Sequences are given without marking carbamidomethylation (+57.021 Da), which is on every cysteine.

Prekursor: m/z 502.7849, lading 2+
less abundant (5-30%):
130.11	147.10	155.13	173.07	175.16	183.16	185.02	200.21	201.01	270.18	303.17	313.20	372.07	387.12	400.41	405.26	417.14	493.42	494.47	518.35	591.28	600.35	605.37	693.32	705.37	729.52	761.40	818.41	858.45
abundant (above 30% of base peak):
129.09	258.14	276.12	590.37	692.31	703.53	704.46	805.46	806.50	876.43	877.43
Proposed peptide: KAISSLEEK, very strong
PTMs: none; Chemical formula: C43H77N11O16; Theoretical neutral mass: 1003.5550 Da; Intensity explained: 67%; Backbone bonds with an ion: 8 of 8; Neutral mass: 1003.555 Da; Order not fixed by the main ion series: none
Peak labels:
- 876.43: y8
- 805.46: y7
- 129.09: y1-H2O
- 692.31: y6
- 877.43: y8 isotope
- 806.50: y7 isotope
- 276.12: y2
- 258.14: y2-H2O
- 693.32: y6 isotope
- 147.10: y1
- 605.37: y5
- 387.12: y3-H2O
- 183.16: b2-NH3
- 405.26: y3
- 858.45: b8
- 729.52: b7
- 313.20: b3
- 600.35: b6
- 518.35: y4
- 303.17: y5 2+
- 200.21: b2

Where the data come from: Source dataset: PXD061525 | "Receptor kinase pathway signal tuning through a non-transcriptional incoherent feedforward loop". In terms of species, the sample is from Arabidopsis thaliana. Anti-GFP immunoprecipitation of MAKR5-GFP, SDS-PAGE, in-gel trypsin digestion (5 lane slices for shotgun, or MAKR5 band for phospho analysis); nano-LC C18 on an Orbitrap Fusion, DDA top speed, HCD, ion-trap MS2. Sample conditions: treatment: CLE45 peptide; material: roots; dose: 20 nM; time: 3 h treatment; extract: anti-GFP immunoprecipitate, gel lane 15-250 kDa. The proteins had been digested by trypsin. Mass spectrometer: Orbitrap Fusion. Expect fragment mass errors of up to 0.5 m/z.